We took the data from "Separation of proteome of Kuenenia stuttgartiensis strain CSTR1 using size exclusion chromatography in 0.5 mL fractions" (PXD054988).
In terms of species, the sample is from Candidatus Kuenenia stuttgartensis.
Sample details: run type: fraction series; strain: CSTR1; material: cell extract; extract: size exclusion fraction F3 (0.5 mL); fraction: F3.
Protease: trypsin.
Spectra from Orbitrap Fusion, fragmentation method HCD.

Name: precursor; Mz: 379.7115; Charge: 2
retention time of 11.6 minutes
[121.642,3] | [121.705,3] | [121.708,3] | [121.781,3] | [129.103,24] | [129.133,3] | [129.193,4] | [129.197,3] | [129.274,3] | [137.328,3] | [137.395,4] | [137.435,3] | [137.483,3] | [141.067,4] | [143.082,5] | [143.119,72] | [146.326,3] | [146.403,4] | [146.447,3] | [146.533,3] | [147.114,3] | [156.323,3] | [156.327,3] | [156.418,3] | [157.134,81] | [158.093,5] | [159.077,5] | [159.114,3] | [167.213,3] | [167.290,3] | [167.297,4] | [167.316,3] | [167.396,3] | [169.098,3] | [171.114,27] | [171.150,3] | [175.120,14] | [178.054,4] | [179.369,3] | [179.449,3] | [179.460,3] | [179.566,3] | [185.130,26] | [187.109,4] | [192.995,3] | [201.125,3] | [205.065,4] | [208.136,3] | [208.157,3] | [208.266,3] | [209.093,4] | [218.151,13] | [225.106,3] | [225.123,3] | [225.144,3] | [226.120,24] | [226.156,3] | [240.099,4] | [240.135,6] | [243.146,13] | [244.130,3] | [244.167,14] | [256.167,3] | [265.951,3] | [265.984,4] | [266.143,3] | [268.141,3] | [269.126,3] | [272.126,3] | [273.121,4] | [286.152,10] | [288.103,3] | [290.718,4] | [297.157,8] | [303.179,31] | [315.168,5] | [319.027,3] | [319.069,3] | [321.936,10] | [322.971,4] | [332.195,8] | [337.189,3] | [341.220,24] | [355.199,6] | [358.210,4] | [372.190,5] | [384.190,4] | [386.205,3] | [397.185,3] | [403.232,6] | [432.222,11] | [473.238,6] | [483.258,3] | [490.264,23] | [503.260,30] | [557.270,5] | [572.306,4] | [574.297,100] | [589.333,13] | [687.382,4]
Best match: ALAAEQR
Certainty: 0.99
Competing matches: none in contention
Modifications: none | Chemical formula: C31H55N11O11 | Error: +0.3 ppm | Share of listed intensity explained: 38% | Bond coverage: 6 of 6 | From protein: SPFH domain / Band 7 family protein (KsCSTR_06140, Q1PZW5) | Protein's organism: Kuenenia stuttgartiensis | Observed mass: 757.408 Da | Residues whose order the peaks leave open: none
Ions assigned:
y1: 175.120
y2: 303.179
y3: 432.222
y4: 503.260
y5: 574.297
y6: 687.382
b2: 185.130
b3: 256.167
y1-NH3: 158.093
y2-NH3: 286.152
y5-NH3: 557.270
a2: 157.134
int(AAE): 272.126